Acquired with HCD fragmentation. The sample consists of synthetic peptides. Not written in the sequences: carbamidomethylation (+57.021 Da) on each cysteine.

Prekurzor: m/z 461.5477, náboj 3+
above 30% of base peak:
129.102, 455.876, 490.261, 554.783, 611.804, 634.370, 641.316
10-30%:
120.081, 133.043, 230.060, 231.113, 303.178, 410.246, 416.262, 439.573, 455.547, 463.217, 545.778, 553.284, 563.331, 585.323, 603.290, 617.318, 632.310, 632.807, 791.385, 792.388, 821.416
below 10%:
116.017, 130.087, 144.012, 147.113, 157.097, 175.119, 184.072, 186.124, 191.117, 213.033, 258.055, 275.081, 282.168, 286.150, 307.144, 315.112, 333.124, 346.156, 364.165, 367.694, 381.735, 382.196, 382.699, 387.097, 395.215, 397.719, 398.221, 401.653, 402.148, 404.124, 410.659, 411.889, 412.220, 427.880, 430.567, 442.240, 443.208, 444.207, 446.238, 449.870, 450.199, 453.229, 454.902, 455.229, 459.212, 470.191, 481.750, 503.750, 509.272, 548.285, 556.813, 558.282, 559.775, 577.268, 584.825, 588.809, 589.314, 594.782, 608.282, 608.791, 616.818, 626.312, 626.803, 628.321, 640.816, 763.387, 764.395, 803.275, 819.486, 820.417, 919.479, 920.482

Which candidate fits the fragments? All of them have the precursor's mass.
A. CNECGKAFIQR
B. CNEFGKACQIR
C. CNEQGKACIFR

Selected: A, CNECGKAFIQR. The number of matched b and y ions is 15 for A, 7 for B and 7 for C.

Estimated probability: 99%
Explained peaks:
y1 175.119
y2 303.178
y3 416.262
y4 563.331
y4 2+ 282.168
y5 634.370
y6 2+ 381.735
y7 819.486
y7 2+ 410.246
y8 2+ 490.261
y9 2+ 554.783
y10 2+ 611.804
b2 275.081
b3 404.124
b7 2+ 410.659
y2-NH3 286.150
y8-NH3 2+ 481.750
y9-H2O 2+ 545.778
y10-NH3 2+ 603.290
b2-NH3 258.055
b3-NH3 387.097
b7-NH3 803.275
b7-H2O 2+ 401.653
b7-NH3 2+ 402.148
a1 133.043
precursor-H2O 3+ 455.547
precursor-NH3 3+ 455.876
GK internal 186.124
CGK internal 346.156
immonium F 120.081
Probable second peptide in the scan: VGERWYKPGCK, charge 3, m/z 460.57; its peaks: y1 147.113, b2 157.097, y2 307.144, y3 364.165, b4 442.240, y5 589.314, b5 628.321, b6 791.385, b7 919.479